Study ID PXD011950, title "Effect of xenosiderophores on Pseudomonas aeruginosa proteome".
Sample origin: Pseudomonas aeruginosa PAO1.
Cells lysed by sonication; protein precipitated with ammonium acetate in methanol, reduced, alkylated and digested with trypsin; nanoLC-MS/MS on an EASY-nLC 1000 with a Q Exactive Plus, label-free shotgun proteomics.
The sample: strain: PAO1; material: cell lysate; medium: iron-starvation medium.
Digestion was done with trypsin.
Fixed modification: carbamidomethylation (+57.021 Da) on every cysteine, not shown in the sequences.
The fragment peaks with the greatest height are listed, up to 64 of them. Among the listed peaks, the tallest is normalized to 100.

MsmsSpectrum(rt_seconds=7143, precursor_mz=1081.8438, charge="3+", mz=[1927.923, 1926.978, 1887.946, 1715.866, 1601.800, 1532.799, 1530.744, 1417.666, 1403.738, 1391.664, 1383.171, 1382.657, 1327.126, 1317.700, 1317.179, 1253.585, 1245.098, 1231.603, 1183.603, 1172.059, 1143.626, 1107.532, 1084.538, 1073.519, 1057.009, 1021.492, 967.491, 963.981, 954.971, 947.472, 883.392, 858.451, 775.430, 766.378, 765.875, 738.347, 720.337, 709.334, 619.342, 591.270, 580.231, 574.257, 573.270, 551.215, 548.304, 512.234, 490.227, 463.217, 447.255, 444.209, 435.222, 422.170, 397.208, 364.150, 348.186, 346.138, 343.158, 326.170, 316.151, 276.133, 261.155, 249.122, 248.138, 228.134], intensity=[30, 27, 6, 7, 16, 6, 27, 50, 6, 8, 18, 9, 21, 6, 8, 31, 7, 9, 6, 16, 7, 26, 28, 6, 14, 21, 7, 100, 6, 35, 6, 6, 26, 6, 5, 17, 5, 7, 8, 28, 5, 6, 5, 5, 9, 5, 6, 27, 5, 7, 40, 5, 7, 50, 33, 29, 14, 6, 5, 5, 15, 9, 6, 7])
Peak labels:
- 963.981: y_20++
- 1417.666: y_15
- 364.150: b_3
- 435.222: a_4
- 947.472: y_11
- 348.186: y_4
- 1253.585: y_25++
- 346.138: b_3-H2O
- 591.270: b_5
- 1084.538: y_12
- 463.217: b_4
- 1530.744: y_16
- 1926.978: y_20
- 775.430: y_9
- 1107.532: y_23++
- 1021.492: y_21++
- 1327.126: y_26++
- 1383.171: y_27-NH3++ M+1
- 738.347: b_6
- 1172.059: y_24++
- 1601.800: y_17
- 261.155: y_3
- 1057.009: y_22++
- 343.158: DVQ internal
- 1231.603: y_13
- 1382.657: y_27-NH3++
- 548.304: y_6
- 249.122: b_2
- 619.342: y_7
- 444.209: TDVQ internal
- 228.134: VQ internal
- 709.334: y_15++
- 397.208: PDLA internal
- 248.138: QF-CO internal
- 883.392: b_7-H2O
- 574.257: b_5-NH3
- 954.971: y_20-H2O++
- 490.227: DVQF internal
- 326.170: PDL internal
- 766.378: y_16++ M+1
- 276.133: QF internal
- 765.875: y_16++
- 573.270: b_5-H2O
- 720.337: b_6-H2O
- 447.255: y_5
- 316.151: TDV internal
Interpretation: FTDVQFYETADPDLAIGEFHGDGVATVSGGK
Probability: 0.99
Runners-up: none close
Monoisotopic mass: 3242.5044 Da
Precursor error: +1.6 ppm
Matched intensity: 86%
Backbone bonds with an ion: 22 of 30
Species: Pseudomonas aeruginosa